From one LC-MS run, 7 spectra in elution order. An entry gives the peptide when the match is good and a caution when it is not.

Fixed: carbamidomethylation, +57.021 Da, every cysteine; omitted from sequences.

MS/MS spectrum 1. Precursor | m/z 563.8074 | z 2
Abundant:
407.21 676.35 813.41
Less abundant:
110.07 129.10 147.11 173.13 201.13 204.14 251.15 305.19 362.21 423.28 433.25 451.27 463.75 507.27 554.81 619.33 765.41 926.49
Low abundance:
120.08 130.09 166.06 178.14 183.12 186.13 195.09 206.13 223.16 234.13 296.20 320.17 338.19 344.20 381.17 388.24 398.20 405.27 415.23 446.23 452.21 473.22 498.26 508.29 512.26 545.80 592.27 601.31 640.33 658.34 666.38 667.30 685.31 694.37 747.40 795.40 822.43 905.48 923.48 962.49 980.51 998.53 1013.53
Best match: LSLHGWAGTGK
How sure: secure
Modifications: none; Molecular formula: C51H79N15O14; Monoisotopic mass: 1125.5931 Da; Error: +6.3 ppm; Taxon: Homo sapiens
Assigned peaks: {"imm. H": 110.07, "y(1)-H2O": 129.10, "y(1)-NH3": 130.09, "y(1)": 147.11, "a(2)": 173.13, "b(2)-H2O": 183.12, "y(2)-H2O": 186.13, "internal-HG": 195.09, "b(2)": 201.13, "y(2)": 204.14, "internal-LH-CO": 223.16, "internal-LH": 251.15, "b(3)-H2O": 296.20, "y(3)": 305.19, "internal-SLH-H2O": 320.17, "internal-SLH": 338.19, "y(4)-H2O": 344.20, "y(4)": 362.21, "internal-HGW": 381.17, "y(8)-H2O++": 398.20, "y(8)++": 407.21, "y(5)-H2O": 415.23, "a(4)": 423.28, "y(5)": 433.25, "b(4)": 451.27, "internal-HGWA": 452.21, "y(9)++": 463.75, "y(10)-H2O++": 498.26, "y(10)++": 507.27, "b(5)": 508.29, "parent-H2O++": 554.81, "y(6)-H2O": 601.31, "y(6)": 619.33, "y(7)-H2O": 658.34, "a(6)": 666.38, "y(7)": 676.35, "b(6)": 694.37, "b(7)-H2O": 747.40, "b(7)": 765.41, "y(8)-H2O": 795.40, "y(8)": 813.41, "b(8)": 822.43, "b(9)-H2O": 905.48, "b(9)": 923.48, "y(9)": 926.49, "b(10)-H2O": 962.49, "b(10)": 980.51, "y(10)": 1013.53}

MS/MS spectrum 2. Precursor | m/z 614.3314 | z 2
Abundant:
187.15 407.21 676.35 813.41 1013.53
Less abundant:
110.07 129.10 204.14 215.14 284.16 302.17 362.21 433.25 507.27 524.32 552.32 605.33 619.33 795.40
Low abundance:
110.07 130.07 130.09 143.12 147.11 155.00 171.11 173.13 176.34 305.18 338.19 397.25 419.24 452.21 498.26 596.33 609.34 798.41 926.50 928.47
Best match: TLSLHGWAGTGK
How sure: secure
Modifications: none; Molecular formula: C55H86N16O16; Monoisotopic mass: 1226.6408 Da; Error: +6.1 ppm; Taxon: Homo sapiens
Assigned peaks: {"imm. H": 110.07, "y(1)-H2O": 129.10, "y(1)-NH3": 130.09, "y(1)": 147.11, "a(2)": 187.15, "y(2)": 204.14, "b(2)": 215.14, "b(3)-H2O": 284.16, "b(3)": 302.17, "y(3)": 305.18, "internal-SLH": 338.19, "y(4)": 362.21, "b(4)-H2O": 397.25, "y(8)++": 407.21, "y(5)": 433.25, "internal-HGWA": 452.21, "y(10)-H2O++": 498.26, "y(10)++": 507.27, "a(5)": 524.32, "b(5)": 552.32, "parent-H2O++": 605.33, "b(6)": 609.34, "y(6)": 619.33, "y(7)": 676.35, "y(8)-H2O": 795.40, "y(8)": 813.41, "y(9)": 926.50, "y(10)": 1013.53}

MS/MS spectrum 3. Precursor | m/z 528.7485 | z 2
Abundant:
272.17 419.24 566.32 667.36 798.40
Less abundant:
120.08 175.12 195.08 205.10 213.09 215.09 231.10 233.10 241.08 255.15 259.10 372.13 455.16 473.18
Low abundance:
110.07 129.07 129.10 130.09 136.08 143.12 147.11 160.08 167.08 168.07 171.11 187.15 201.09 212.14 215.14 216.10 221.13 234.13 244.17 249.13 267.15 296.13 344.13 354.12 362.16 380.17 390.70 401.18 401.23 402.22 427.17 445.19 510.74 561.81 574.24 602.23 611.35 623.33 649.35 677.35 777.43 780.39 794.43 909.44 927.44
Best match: EEMTFFPR
How sure: secure
Modifications: none; Molecular formula: C48H69N11O14S; Monoisotopic mass: 1055.4746 Da; Error: +7.4 ppm; Taxon: Homo sapiens
Assigned peaks: {"imm. F": 120.08, "y(1)": 175.12, "internal-MT-CO": 205.10, "internal-MT-H2O": 215.09, "internal-TF-CO": 221.13, "a(2)": 231.10, "internal-MT": 233.10, "b(2)-H2O": 241.08, "internal-TF": 249.13, "y(2)-NH3": 255.15, "b(2)": 259.10, "y(2)": 272.17, "internal-MTF-H2O": 362.16, "b(3)-H2O": 372.13, "internal-MTF": 380.17, "y(6)-H2O++": 390.70, "y(3)-H2O": 401.23, "y(3)-NH3": 402.22, "y(3)": 419.24, "b(4)-H2O": 473.18, "y(4)": 566.32, "y(5)-H2O": 649.35, "y(5)": 667.36, "y(6)-H2O": 780.39, "y(6)": 798.40, "y(7)-H2O": 909.44, "y(7)": 927.44}

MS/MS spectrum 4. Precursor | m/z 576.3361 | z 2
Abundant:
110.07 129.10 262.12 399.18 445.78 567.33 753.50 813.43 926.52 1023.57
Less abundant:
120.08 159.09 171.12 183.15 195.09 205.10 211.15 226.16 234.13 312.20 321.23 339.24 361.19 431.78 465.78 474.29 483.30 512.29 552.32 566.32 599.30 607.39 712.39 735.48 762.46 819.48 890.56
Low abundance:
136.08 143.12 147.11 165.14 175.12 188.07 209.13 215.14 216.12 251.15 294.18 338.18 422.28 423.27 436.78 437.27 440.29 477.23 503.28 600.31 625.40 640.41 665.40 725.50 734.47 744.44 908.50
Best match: KPLTLSLHGW
How sure: secure
Modifications: none; Molecular formula: C55H86N14O13; Monoisotopic mass: 1150.6499 Da; Error: +6.7 ppm
Assigned peaks: {"imm. H": 110.07, "imm. W": 159.09, "internal-PL-CO": 183.15, "internal-HG": 195.09, "y(1)": 205.10, "b(2)-NH3": 209.13, "internal-PL": 211.15, "internal-LT": 215.14, "b(2)": 226.16, "internal-LH": 251.15, "y(2)": 262.12, "b(6)-NH3++": 312.20, "b(3)-H2O": 321.23, "internal-SLH": 338.18, "b(3)": 339.24, "y(3)": 399.18, "b(4)-H2O": 422.28, "b(8)-H2O++": 436.78, "b(8)-NH3++": 437.27, "b(4)": 440.29, "b(8)++": 445.78, "b(9)-NH3++": 465.78, "b(9)++": 474.29, "y(9)-H2O++": 503.28, "y(9)++": 512.29, "parent-H2O++": 567.33, "y(5)": 599.30, "internal-PLTLSL": 625.40, "b(6)": 640.41, "y(6)": 712.39, "a(7)": 725.50, "b(7)-H2O": 735.48, "b(7)": 753.50, "y(7)": 813.43, "b(8)": 890.56, "y(8)": 926.52, "y(9)": 1023.57}

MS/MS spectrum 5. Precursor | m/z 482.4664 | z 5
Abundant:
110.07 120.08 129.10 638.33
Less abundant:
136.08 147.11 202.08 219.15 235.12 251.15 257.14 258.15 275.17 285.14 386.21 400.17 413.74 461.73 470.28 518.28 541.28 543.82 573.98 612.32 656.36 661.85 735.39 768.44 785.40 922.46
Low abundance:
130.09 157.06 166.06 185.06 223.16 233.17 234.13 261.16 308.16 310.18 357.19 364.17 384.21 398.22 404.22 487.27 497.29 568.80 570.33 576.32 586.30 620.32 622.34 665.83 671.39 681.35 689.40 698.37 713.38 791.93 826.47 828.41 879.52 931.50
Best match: LKSNFVHLFVSTLHFPHEQK
How sure: secure
Modifications: none; Molecular formula: C114H170N30O28; Monoisotopic mass: 2407.2801 Da; Error: +6.4 ppm; Taxon: Homo sapiens
Assigned peaks: {"imm. H": 110.07, "imm. F": 120.08, "y(1)-H2O": 129.10, "y(1)-NH3": 130.09, "y(1)": 147.11, "internal-SN": 202.08, "internal-HL-CO": 223.16, "internal-LF-CO": 233.17, "internal-PH": 235.12, "internal-HL": 251.15, "internal-HF-CO": 257.14, "y(2)-NH3": 258.15, "internal-LF": 261.16, "y(2)": 275.17, "internal-HF": 285.14, "y(7)+++": 308.16, "internal-PHE": 364.17, "internal-FVH": 384.21, "y(3)-H2O": 386.21, "internal-HLF": 398.22, "y(3)": 404.22, "b(7)++": 413.74, "y(7)++": 461.73, "b(8)++": 470.28, "internal-FVHL": 497.29, "y(8)++": 518.28, "y(4)": 541.28, "b(9)++": 543.82, "y(9)++": 568.80, "y(14)+++": 573.98, "y(10)++": 612.32, "y(5)-H2O": 620.32, "y(5)": 638.33, "y(11)++": 661.85, "b(6)-H2O": 671.39, "b(6)": 689.40, "y(12)++": 735.39, "y(6)": 785.40, "y(13)++": 791.93, "b(7)": 826.47, "y(7)": 922.46}

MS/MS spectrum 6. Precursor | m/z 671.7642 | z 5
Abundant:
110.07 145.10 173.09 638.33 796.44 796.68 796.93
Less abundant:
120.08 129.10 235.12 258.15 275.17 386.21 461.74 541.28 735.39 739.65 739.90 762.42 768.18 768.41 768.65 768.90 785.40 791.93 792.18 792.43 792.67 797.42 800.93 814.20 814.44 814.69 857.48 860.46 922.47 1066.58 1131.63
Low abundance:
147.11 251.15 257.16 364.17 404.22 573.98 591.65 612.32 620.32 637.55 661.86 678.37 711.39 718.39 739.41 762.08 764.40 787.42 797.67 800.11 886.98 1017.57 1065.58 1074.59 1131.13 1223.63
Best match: VAEN(+0.98)LHPKGLKSNFVHLFVSTLHFPHEQK
How sure: uncertain
Other possibilities: VAENLHPKGLKSN(+0.98)FVHLFVSTLHFPHEQK (uncertain)
The fragments leave the site open.
Taxon: Homo sapiens
Assigned peaks for the first candidate: {"imm. H": 110.07, "imm. F": 120.08, "y(1)-H2O": 129.10, "y(1)": 147.11, "y(2)-H2O": 257.16, "y(2)-NH3": 258.15, "y(2)": 275.17, "internal-PHE": 364.17, "y(3)-H2O": 386.21, "y(3)": 404.22, "y(7)++": 461.74, "y(4)": 541.28, "y(14)+++": 573.98, "b(16)+++": 591.65, "y(10)++": 612.32, "y(5)-H2O": 620.32, "y(5)": 638.33, "y(11)++": 661.86, "b(18)+++": 678.37, "b(19)+++": 711.39, "y(12)++": 735.39, "y(6)": 785.40, "y(13)++": 791.93, "y(13)++ isotope": 792.43, "b(23)+++": 857.48, "y(14)++": 860.46, "b(16)++": 886.98, "y(7)": 922.47, "y(10)": 1223.63}

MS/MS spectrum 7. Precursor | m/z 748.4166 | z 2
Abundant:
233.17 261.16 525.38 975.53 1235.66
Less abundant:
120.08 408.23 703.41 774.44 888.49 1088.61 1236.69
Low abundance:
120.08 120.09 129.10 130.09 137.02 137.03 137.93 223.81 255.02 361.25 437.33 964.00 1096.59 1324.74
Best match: FIFLSNAGGDLITK
How sure: secure
Modifications: none; Molecular formula: C70H110N16O20; Monoisotopic mass: 1494.8082 Da; Error: +7.0 ppm; Taxon: Homo sapiens
Assigned peaks: {"imm. F": 120.08, "y(1)-H2O": 129.10, "y(1)-NH3": 130.09, "a(2)": 233.17, "b(2)": 261.16, "y(3)": 361.25, "b(3)": 408.23, "y(7)": 703.41, "y(8)": 774.44, "y(9)": 888.49, "y(10)": 975.53, "y(11)": 1088.61, "y(12)": 1235.66}

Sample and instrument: Species: Homo sapiens. Fragmentation by HCD.